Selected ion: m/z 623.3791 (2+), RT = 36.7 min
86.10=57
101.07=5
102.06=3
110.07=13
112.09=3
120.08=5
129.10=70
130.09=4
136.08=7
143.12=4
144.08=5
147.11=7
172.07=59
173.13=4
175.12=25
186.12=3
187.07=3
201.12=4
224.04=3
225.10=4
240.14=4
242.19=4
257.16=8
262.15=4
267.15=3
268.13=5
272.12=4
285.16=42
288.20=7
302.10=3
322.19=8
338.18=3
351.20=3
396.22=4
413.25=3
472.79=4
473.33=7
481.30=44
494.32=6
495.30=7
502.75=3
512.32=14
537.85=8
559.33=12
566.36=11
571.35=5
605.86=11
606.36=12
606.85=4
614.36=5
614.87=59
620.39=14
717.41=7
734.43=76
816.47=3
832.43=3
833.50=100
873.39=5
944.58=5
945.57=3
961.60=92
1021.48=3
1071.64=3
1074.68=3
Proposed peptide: NGIKVNFK(cam)IR
Reliability: 90%
PTMs: carbamidomethylation on K8; Mass error: +6.7 ppm; Explained intensity: 74%; Protein's organism: Aequorea victoria; Observed mass: 1244.744 Da
Peak labels:
y6 833.50
y7 961.60
y5 734.43
precursor-NH3(2+) 614.87
b2 172.07
imm. L/I 86.10
y7(2+) 481.30
b3 285.16
y1 175.12
b5 512.32
y4 620.39
y9(2+) 566.36
y8(2+) 537.85
a3 257.16
y5-NH3 717.41
y3 473.33
b5-NH3 495.30
y2 288.20
imm. F 120.08
b3-NH3 268.13
a2 144.08
b4-NH3 396.22
int. IK 242.19
y7-NH3(2+) 472.79
imm. R-NH3 112.09
b3-H2O 267.15
y6-NH3 816.47
y8 1074.68
b4 413.25
b9 1071.64

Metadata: The sample comes from Homo sapiens. Recorded for this sample: strain: HEK293T; material: cells; genotype: overexpression of Flag-tagged human RIPK1; treatment: anti-Flag pull-down of Flag-RIPK1; extract: anti-Flag immunoprecipitate, in-gel tryptic digest. Digestion protease: trypsin. Acquired on Orbitrap Fusion with HCD.